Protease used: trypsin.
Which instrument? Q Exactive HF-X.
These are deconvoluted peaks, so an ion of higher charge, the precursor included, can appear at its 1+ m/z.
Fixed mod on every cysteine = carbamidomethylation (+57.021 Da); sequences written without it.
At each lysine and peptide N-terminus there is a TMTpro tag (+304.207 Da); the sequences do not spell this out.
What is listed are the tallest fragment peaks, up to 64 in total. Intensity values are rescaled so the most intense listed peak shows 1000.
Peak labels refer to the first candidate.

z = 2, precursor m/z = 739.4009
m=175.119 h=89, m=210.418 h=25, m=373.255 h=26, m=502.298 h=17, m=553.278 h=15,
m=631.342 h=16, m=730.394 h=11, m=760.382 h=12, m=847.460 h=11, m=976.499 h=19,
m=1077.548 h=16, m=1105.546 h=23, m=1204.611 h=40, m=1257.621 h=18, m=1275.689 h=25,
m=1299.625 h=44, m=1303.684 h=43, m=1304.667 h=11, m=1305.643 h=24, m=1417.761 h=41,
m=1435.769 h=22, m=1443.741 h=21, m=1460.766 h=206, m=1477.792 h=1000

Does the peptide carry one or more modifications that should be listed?
No, none to report.

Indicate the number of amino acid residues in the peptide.
9 residues long.

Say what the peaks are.
175.119  y1
373.255  y3
502.298  y4
553.278  b6^2+
631.342  y5
730.394  precursor-H2O^2+
760.382  y6
847.460  b4
976.499  b5
1077.548  a6
1105.546  b6
1204.611  b7
1275.689  a8
1303.684  b8
1304.667  b8 isotope
1477.792  precursor

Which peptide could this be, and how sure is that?
- RQEEEEVVR	confident